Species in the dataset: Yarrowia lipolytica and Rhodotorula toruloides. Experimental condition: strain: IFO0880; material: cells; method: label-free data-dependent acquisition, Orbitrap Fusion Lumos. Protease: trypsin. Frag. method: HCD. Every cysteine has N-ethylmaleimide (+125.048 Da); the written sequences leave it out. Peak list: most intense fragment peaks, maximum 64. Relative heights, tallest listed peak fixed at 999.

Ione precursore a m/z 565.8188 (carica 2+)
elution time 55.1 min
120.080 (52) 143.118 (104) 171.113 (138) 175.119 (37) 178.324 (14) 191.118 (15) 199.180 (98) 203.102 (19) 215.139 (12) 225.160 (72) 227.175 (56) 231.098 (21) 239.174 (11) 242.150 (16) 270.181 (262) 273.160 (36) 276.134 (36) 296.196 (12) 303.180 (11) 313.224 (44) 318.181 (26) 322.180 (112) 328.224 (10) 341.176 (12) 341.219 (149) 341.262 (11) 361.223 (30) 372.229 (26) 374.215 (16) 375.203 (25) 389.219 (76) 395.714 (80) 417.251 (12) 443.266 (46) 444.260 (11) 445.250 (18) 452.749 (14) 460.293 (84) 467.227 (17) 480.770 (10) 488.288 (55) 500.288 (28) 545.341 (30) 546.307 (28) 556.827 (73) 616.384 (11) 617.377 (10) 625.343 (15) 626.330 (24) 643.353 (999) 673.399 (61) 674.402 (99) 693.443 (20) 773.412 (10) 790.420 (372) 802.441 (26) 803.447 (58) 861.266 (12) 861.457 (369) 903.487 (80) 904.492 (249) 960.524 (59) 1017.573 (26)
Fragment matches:
175.119: y1
303.180: y2
374.215: y3
445.250: y4
643.353: y6
322.180: y6++
790.420: y7
395.714: y7++
861.457: y8
960.524: y9
480.770: y9++
171.113: b2
270.181: b3
341.219: b4
488.288: b5
625.343: y6-H2O
626.330: y6-NH3
143.118: a2
313.224: a4
460.293: a5
318.181: internal VAF
120.080: Imm-F
Peptide call: GLVAFPTAAQR
Reliability: near certain
Modified residues: none
Calculated mass: 1129.6244 Da
Explained intensity: 67%
Bonds covered: 8 of 10
Neutral mass: 1129.623 Da
Residues the ladder does not order: G1-L2, P6-T7